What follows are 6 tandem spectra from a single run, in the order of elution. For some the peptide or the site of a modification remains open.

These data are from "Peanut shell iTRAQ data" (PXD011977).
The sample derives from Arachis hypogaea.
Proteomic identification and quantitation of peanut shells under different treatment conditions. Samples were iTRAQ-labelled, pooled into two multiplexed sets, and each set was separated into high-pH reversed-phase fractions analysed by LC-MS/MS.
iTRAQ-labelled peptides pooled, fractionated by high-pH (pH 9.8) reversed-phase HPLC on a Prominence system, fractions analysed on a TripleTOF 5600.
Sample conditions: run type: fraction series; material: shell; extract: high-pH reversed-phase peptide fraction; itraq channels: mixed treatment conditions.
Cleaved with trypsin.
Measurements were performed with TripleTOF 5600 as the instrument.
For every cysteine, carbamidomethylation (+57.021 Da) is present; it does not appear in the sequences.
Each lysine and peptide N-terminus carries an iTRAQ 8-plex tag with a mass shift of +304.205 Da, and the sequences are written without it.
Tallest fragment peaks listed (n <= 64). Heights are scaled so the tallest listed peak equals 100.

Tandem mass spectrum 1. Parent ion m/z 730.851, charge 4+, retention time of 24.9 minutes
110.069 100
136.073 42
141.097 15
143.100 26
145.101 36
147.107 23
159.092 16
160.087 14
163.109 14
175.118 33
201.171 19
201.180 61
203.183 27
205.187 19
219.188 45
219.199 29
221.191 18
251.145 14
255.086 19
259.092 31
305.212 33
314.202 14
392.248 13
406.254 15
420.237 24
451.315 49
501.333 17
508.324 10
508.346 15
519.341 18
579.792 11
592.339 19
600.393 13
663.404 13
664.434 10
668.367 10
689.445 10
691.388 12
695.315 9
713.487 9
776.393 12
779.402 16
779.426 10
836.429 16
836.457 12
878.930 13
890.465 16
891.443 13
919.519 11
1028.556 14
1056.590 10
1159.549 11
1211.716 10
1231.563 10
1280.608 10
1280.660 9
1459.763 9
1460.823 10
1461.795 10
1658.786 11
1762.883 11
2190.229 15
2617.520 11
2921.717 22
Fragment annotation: y1 (175.118), y9++ (579.792), y15++ (878.930), b1 (420.237), b5 (890.465), b13 (1762.883), a1 (392.248), imm(H) (110.069), imm(Y) (136.073), tag ion (305.212)
Peptide call: DLQNN(+0.98)HHVAEIADYAVSEYN(+0.98)RR, very low; alternatively DLQN(+0.98)NHHVAEIADYAVSEYN(+0.98)RR, very low

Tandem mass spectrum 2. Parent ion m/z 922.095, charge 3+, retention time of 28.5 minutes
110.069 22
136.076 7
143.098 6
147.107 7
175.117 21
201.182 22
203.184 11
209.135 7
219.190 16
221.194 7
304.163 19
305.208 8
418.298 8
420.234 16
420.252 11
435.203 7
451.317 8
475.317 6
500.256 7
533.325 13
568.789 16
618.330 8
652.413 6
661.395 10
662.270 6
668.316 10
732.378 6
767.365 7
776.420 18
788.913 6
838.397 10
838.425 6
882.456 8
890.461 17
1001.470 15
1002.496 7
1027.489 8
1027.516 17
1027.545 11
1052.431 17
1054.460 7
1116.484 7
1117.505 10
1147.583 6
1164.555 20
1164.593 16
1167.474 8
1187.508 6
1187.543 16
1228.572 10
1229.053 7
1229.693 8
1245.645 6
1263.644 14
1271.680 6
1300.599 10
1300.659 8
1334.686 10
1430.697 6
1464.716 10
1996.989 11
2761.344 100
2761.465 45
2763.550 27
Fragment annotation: y1 (175.117), y6 (767.365), y7 (838.397), y8 (1001.470), y9 (1116.484), y10 (1187.543), y11 (1300.599), b1 (420.234), b2 (533.325), b3 (661.395), b4 (776.420), b5 (890.461), b6 (1027.516), b7 (1164.555), b8 (1263.644), b9 (1334.686), b11++ (788.913), b15 (1996.989), y3-NH3 (435.203), b8-H2O (1245.645), imm(H) (110.069), imm(Y) (136.076)
Peptide call: DLQN(+0.98)NHHVAEIADYAVSEYNR with an M+1 precursor, fairly high
Elemental formula: C112[13C]7H179N34[15N]O41
Cleavages seen: 16 of 20

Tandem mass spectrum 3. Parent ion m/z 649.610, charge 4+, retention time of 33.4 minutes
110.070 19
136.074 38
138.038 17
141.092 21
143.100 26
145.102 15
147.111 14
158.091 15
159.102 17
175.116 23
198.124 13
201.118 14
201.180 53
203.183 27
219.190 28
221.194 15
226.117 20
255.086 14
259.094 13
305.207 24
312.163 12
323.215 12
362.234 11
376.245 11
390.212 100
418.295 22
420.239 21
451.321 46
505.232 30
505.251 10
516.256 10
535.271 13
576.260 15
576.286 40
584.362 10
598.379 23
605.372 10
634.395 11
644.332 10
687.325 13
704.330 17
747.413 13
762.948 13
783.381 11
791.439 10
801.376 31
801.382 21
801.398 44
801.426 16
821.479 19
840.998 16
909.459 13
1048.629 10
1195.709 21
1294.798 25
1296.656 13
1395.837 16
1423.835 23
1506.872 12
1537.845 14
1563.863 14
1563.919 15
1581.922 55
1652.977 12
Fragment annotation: y1 (175.116), y4 (390.212), y5 (505.232), y7 (704.330), y8 (801.382), b1 (418.295), b6 (1048.629), b7 (1195.709), b8 (1294.798), b9 (1423.835), b10++ (762.948), b11 (1581.922), b11++ (791.439), b12++ (840.998), y1-NH3 (158.091), y8-H2O (783.381), b4-NH3 (821.479), b10-H2O (1506.872), b11-H2O (1563.863), imm(Y) (136.074)
Peptide call: LTYRPIFVETGVIPQAN(+0.98)GSAR with an M+1 precursor, fairly high
Elemental formula: C110[13C]7H188N31[15N]O34
Cleavages seen: 13 of 20

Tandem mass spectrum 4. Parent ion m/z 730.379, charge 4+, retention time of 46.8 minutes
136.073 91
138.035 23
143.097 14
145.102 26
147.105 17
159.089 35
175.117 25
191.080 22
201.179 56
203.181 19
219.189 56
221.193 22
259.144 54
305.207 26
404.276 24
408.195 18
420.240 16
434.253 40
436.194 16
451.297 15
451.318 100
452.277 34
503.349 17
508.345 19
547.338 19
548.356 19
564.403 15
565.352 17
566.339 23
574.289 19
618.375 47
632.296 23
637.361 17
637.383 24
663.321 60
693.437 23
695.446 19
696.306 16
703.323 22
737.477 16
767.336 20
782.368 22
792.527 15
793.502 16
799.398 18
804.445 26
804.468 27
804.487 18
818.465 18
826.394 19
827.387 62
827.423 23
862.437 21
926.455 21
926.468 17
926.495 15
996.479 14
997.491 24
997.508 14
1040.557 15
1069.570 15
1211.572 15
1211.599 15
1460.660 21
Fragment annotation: y1 (451.318), y2 (508.345), b1 (404.276), b2 (503.349), b5 (818.465)
Peptide call: VVEGEFTDSQIVVMLGEN(+0.98)GTGK, very low; alternatively VVEGEFTDSQIVVMLGENGTGK with an M+1 precursor, very low

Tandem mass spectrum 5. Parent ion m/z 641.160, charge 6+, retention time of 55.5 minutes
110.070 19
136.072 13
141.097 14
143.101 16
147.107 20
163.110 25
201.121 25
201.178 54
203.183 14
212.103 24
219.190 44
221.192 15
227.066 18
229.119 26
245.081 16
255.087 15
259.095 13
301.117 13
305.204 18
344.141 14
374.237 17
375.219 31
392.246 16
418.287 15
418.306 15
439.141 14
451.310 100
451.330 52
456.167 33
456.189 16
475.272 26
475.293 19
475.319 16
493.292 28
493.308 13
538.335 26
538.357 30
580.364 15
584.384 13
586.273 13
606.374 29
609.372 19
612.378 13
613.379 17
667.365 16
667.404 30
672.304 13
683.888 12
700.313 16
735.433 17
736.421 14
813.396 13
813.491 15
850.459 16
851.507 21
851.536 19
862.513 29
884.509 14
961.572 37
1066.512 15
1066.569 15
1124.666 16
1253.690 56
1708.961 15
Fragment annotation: y1 (451.310), y2 (580.364), y3 (667.404), y5 (851.507), b1 (392.246), b2 (493.292), b3 (606.374), b4 (735.433), b5 (850.459), b7 (1066.512), int(N(+0.98)GQ) (301.117)
Peptide call: STLEDTDN(+0.98)GQLEDIDIIPNEDMLLALSEK with an M+1 precursor, low; alternatively STLEDTDNGQLEDIDIIPNEDMLLALSEK with an M+2 precursor, very low; alternatively STLEDTDNGQLEDIDIIPN(+0.98)EDMLLALSEK with an M+1 precursor, very low

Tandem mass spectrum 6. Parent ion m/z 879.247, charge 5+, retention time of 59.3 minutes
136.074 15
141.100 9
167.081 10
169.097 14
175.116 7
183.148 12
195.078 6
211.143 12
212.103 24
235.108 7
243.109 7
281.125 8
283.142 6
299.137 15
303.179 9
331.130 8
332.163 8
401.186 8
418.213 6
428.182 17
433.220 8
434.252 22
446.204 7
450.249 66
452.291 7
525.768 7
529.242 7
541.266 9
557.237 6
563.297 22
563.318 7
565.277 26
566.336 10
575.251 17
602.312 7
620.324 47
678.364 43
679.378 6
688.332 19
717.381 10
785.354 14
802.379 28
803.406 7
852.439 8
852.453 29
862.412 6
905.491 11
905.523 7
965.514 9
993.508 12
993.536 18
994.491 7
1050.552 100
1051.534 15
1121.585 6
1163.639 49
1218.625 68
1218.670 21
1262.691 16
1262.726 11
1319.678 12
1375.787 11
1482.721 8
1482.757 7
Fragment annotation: y1 (175.116), y3 (303.179), y4 (450.249), y5 (565.277), y5++ (283.142), y6 (678.364), y8 (905.491), y10 (1121.585), y11 (1218.625), y12 (1319.678), y13 (1482.721), b1 (434.252), b2 (563.297), b3 (620.324), b4 (717.381), b6 (993.508), b7 (1050.552), b8 (1163.639), b9 (1262.691), b10 (1375.787), y4-NH3 (433.220), y18-H2O++ (994.491), y19-NH3++ (1051.534), b3-H2O (602.312), b5-H2O (862.412), int(PA) (169.097), int(IP) (211.143), int(PN) (212.103), int(SF) (235.108), int(QN) (243.109), int(PNS-H2O) (281.125), int(PNS) (299.137), int(PAY) (332.163), int(PSEN) (428.182), int(PNSF) (446.204), int(PLLQ) (452.291), int(PSENI) (541.266), int(PLLQN) (566.336), int(PNSFE) (575.251), int(PNSFEL) (688.332), imm(Y) (136.074)
Peptide call: EEGPYIGLVIPNSFELNPLLQNPAYTPSENIIDFAGR, high
Elemental formula: C194[13C]7H307N48[15N]O61
Cleavages seen: 19 of 36